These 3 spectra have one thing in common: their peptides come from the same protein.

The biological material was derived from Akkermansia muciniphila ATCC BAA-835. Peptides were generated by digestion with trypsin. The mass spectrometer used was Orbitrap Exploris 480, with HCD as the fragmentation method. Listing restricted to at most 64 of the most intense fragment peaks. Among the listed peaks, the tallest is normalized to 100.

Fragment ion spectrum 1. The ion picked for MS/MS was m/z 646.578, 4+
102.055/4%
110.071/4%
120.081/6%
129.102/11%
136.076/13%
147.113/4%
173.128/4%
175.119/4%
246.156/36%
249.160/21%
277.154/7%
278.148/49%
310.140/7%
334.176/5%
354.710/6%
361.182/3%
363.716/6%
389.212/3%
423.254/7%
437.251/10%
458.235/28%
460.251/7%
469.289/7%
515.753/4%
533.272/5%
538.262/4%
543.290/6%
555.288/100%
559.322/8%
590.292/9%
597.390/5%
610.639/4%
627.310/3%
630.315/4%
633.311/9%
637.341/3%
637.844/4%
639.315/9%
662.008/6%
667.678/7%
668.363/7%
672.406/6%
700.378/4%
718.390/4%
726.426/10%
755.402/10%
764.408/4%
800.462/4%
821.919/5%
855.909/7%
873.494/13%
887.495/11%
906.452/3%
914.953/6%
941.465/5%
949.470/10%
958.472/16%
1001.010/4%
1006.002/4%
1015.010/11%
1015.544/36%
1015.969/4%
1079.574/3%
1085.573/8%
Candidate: ARLQKEFPDWKQDGESLPPDAR
ID confidence: 99%
Peak annotations:
mz,ion
555.288,y5
278.148,y5 2+
246.156,y2
458.235,y4
958.472,b16 2+
873.494,b7
1015.010,b17 2+
949.470,b16-H2O 2+
755.402,y7
726.426,b6
437.251,b7 2+
639.315,b16 3+
1085.573,b9
855.909,y15 2+
469.289,b4
310.140,int(PPD)
543.290,b9 2+
363.716,b6 2+
914.953,b15 2+
354.710,b6-H2O 2+
120.081,F immonium
821.919,b13 2+
941.465,y9
533.272,int(QKEF)
764.408,b12 2+
700.378,b11 2+
538.262,y5-NH3
1006.002,b17-H2O 2+
175.119,y1
102.055,E immonium
361.182,y3
Further peaks fit a co-eluting peptide: YLGASQLVAGGGAK, 2+, precursor 646.35. Ions: y1 147.113, b2 277.154, b3 334.176, y5 389.212, y6 460.251, y7 559.322, y8 672.406, y9 800.462, y10 887.495

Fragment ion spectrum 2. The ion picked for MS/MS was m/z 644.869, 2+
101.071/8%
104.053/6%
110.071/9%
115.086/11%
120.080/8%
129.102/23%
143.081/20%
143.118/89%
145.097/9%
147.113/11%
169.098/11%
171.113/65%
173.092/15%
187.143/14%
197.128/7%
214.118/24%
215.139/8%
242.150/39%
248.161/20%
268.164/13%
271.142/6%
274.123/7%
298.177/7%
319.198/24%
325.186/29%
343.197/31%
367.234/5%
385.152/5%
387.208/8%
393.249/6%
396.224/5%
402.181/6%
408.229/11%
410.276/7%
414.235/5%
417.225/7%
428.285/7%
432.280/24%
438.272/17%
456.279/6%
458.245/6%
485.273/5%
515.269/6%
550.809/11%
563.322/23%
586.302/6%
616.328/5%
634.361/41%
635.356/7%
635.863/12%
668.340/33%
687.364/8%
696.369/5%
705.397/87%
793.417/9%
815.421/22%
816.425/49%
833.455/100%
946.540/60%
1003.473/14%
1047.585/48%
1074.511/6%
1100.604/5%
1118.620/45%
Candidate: GIATLQAAMLATK
ID confidence: 99%
Peak annotations:
mz,ion
833.455,y8
143.118,a2
705.397,y7
171.113,b2
946.540,y9
816.425,y8-NH3
1047.585,y10
1118.620,y11
634.361,y6
242.150,b3
343.197,b4
325.186,b4-H2O
432.280,y4
319.198,y3
129.102,y1-H2O
563.322,y5
248.161,y2
438.272,b5-H2O
173.092,int(AT)
187.143,int(TL-CO)
635.863,precursor-H2O 2+
550.809,y11-H2O 2+
408.229,y8-H2O 2+
147.113,y1
145.097,int(AT-CO)
101.071,Q immonium
387.208,int(AAML)
215.139,int(TL)
197.128,int(TL-H2O)
428.285,a5
274.123,int(AAM)
456.279,b5
104.053,M immonium
402.181,int(QAAM)
271.142,int(QAA)
1100.604,y11-H2O
414.235,int(ATLQ)
Further peaks fit a co-eluting peptide: AAAAGMFPGGYFK, 2+, precursor 644.32. Ions: b2 143.081, b3 214.118, y6 668.340, y9 1003.473, y10 1074.511

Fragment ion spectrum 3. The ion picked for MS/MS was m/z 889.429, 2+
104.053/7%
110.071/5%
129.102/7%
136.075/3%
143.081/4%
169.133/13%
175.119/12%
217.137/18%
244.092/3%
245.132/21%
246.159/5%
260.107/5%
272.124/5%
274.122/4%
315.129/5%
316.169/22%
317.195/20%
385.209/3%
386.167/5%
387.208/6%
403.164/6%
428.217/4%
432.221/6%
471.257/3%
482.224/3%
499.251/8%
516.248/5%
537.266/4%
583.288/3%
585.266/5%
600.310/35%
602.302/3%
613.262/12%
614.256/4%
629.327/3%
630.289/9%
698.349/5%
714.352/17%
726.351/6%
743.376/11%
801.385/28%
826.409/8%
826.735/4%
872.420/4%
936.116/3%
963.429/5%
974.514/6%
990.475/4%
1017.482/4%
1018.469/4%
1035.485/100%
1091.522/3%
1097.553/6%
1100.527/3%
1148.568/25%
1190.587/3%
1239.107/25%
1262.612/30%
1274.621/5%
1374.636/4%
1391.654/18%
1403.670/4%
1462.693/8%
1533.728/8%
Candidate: LMAAENLFSSNPADAAR
ID confidence: 99%
Peak annotations:
mz,ion
1035.485,y10
600.310,y6
1262.612,y12
801.385,y8
1148.568,y11
316.169,b3
245.132,b2
317.195,y3
217.137,a2
1391.654,y13
714.352,y7
613.262,b6-NH3
175.119,y1
743.376,b7
630.289,b6
1462.693,y14
1533.728,y15
104.053,M immonium
387.208,b4
726.351,b7-NH3
403.164,int(MAAE)
432.221,y4
272.124,int(AAE)
315.129,int(AEN)
386.167,int(AAEN)
516.248,b5
246.159,y2
274.122,int(MAA)
143.081,int(AA)
1017.482,y10-H2O
1374.636,y13-NH3
428.217,int(AENL)
583.288,y6-NH3
244.092,int(EN)

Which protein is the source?
Tetratricopeptide TPR_2 repeat protein (Amuc_1240, B2URI0).

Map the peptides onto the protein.
GIATLQAAMLATK (225-237), LMAAENLFSSNPADAAR (381-397), ARLQKEFPDWKQDGESLPPDAR (774-795).

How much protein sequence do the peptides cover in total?
The covered part amounts to 52 of 795 residues (7%).